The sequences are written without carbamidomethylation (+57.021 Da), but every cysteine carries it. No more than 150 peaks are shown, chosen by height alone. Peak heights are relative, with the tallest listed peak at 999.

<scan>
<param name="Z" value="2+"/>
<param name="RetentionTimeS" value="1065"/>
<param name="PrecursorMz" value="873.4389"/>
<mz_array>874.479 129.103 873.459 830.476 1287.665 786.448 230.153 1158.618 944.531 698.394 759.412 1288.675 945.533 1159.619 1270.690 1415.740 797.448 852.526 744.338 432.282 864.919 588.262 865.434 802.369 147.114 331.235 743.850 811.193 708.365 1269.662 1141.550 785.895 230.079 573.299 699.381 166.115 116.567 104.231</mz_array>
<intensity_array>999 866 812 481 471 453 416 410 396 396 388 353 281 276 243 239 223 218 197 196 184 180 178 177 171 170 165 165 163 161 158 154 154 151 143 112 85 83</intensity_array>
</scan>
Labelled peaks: y1 at 147.114, y3 at 331.235, y4 at 432.282, y6 at 698.394, y7 at 797.448, y8 at 944.531, y10 at 1158.618, y11 at 1287.665, y12 at 1415.740, b2 at 230.079, b5 at 588.262, b7 at 802.369, b13^2+ at 743.850, y1-H2O at 129.103, y11-H2O at 1269.662, y12-H2O^2+ at 699.381, prec-NH3^2+ at 864.919, int(TK) at 230.153, y8 isotope at 945.533, y10 isotope at 1159.619, y11 isotope at 1288.675
Sequence: NDTKEDVFVHQ(deam)TAIK
ID confidence: very likely, 95%
Competing matches: none in contention
Modifications: deamidation on Q11 | Formula: C76H120N20O27 | Theoretical neutral mass: 1744.8632 Da | Mass error: +0.0 ppm | Explained intensity: 54% | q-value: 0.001 | Measured neutral mass: 1744.863 Da | Residues whose order the peaks leave open: N1-D2, D6-V7, H10-Q11

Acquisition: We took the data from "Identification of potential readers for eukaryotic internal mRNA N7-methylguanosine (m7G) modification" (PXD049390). In terms of species, the sample is from Homo sapiens. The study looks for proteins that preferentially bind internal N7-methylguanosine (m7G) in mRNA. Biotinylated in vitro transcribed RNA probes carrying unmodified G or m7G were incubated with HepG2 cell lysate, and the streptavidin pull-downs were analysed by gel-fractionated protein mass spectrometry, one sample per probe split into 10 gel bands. The digest was prepared with trypsin. Spectra were acquired on Orbitrap Fusion Lumos.